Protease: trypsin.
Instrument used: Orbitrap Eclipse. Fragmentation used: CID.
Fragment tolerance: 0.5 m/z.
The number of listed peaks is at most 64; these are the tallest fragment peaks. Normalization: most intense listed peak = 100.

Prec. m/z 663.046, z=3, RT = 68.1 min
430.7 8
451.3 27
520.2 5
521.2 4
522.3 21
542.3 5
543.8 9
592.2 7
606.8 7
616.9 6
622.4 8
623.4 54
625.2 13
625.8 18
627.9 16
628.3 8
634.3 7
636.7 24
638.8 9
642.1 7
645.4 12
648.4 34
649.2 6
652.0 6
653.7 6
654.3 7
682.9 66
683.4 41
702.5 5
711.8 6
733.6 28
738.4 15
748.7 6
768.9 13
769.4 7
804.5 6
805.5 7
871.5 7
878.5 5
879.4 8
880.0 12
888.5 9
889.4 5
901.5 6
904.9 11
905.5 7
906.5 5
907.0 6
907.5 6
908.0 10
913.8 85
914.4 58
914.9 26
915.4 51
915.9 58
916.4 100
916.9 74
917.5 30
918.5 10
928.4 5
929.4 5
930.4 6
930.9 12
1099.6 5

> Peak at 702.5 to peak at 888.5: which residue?
Taking the difference yields 186.0, in agreement with tryptophan (W), residue mass 186.1.

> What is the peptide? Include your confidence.
#1 [TMTpro]-RLQWPTYDTAK[TMTpro] (99%)

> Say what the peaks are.
- y1 or y5^2, 451.3
- y2, 522.3
- b6^2, 543.8
- y3, 623.4
- b7^2, 625.8
- b8^2, 682.9
- b3, 702.5
- b9^2, 733.6
- y4, 738.4
- b10^2, 768.9
- b4-NH3, 871.5
- b4, 888.5
- b4+i, 889.4
- y5, 901.5
- y7, 1099.6

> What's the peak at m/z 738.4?
m/z 738.4 is identified as y4, representing the last 4 residues (DTAK), charge 1+.

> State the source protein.
Secreted protein (KY5_3471c, A0A291Q9W5), residues 156 to 166.